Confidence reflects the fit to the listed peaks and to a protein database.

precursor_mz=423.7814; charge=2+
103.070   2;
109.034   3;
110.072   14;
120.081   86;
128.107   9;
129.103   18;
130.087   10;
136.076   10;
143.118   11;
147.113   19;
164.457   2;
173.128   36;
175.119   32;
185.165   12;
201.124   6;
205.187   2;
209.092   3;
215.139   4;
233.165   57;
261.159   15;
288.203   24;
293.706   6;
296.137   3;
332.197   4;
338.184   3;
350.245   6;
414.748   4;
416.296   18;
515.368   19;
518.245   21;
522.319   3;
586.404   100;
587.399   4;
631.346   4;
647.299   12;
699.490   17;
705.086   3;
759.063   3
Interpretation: FLAVLKR
Match probability: 95%
Not ruled out: none
Modified residues: none
Formula: C41H71N11O8
Monoisotopic mass: 845.5487 Da
Intensity explained: 59%
Bonds covered: 5 of 6
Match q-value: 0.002
Protein match: Estradiol 17-beta-dehydrogenase 11 (HSD17B11, Q8NBQ5)
Residues: 277-283
Protein's organism: Homo sapiens
Precursor neutral mass: 845.548 Da
Order taken from the database: L5-K6
Explained peaks: 175.12 = y1; 416.30 = y3; 515.37 = y4; 586.40 = y5; 293.71 = y5²⁺; 699.49 = y6; 350.25 = y6²⁺; 261.16 = b2; 332.20 = b3; 233.17 = a2; 120.08 = Imm-F

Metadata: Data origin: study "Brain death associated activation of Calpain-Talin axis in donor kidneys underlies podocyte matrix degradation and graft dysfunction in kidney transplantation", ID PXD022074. The sample derives from Homo sapiens. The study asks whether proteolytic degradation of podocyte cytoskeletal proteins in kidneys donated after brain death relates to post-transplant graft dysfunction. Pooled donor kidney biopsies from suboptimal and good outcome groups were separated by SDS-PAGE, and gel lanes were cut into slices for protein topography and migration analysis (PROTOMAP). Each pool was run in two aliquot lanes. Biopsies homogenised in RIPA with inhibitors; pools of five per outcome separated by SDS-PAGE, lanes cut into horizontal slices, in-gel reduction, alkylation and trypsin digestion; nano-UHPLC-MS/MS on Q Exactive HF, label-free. Conditions of this sample: run type: fraction series; material: kidney cortex biopsy, pooled; fraction: gel slice 17. Digest: trypsin. MS/MS acquired on Q Exactive HF.